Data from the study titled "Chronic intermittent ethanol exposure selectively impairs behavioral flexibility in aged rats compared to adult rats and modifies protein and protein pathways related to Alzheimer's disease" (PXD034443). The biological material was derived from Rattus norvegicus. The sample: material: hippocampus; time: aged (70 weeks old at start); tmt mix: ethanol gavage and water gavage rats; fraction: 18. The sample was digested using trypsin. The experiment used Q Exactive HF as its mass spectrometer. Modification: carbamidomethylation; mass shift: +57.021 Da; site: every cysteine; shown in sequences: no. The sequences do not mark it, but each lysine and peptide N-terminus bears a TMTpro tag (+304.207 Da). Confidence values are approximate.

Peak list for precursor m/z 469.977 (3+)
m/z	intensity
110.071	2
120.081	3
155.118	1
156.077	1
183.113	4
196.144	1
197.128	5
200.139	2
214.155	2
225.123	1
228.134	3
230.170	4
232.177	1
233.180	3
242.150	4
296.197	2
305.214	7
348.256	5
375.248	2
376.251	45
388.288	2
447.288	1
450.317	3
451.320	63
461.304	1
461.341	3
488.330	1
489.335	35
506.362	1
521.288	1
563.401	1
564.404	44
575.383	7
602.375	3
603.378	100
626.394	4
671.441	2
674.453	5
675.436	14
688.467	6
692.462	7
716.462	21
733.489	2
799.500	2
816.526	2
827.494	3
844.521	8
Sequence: AINLQIK - very strong
PTMs: only the fixed ones; Formula: C52[13C]14H116N12[15N]4O16; Calculated monoisotopic mass: 1406.9106 Da; Protein match: Plexin-A2 (Plxna2, D3ZWP6); Organism: Rattus norvegicus; Neutral mass: 1406.909 Da; Order not shown by the fragments: none
Fragment assignments:
  603.378 b(3)
  451.320 y(1)
  376.251 b(1)
  564.404 y(2)
  489.335 b(2)
  716.462 b(4)
  675.436 y(3)-NH3
  844.521 b(5)
  575.383 a(3)
  692.462 y(3)
  305.214 whole tag
  688.467 a(4)
  348.256 a(1)
  674.453 y(3)-H2O
  242.150 int LQ
  228.134 int IN
  461.341 a(2)
  827.494 b(5)-NH3
  200.139 int IN-CO
  816.526 a(5)
  214.155 int LQ-CO